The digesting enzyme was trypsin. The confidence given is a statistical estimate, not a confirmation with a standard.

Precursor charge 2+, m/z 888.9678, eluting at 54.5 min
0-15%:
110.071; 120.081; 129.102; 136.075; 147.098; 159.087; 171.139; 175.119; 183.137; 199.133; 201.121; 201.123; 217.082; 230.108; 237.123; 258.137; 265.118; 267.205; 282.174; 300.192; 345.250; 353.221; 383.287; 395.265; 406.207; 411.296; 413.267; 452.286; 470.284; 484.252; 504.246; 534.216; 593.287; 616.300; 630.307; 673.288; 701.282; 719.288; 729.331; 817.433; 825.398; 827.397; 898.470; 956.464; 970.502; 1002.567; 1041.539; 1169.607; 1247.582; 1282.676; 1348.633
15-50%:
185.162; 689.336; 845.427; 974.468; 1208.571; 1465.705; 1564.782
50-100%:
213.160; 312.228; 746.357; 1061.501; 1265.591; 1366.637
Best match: VIVVTGFSEVGPWGSSR
Probability correct: 99%
Next best: none found
Formula: C81H125N21O24; Monoisotopic mass: 1775.9206 Da; Mass error: +0.2 ppm; Share of listed intensity explained: 75%; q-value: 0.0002
Fragment ions: 175.119 (y1), 406.207 (y4), 689.336 (y6), 746.357 (y7), 845.427 (y8), 974.468 (y9), 1061.501 (y10), 1208.571 (y11), 1265.591 (y12), 1366.637 (y13), 1465.705 (y14), 1564.782 (y15), 213.160 (b2), 312.228 (b3), 411.296 (b4), 729.331 (y7-NH3), 956.464 (y9-H2O), 1247.582 (y12-H2O), 1348.633 (y13-H2O), 185.162 (a2), 201.123 (int VT), 217.082 (int SE), 300.192 (int VVT), 120.081 (imm(F))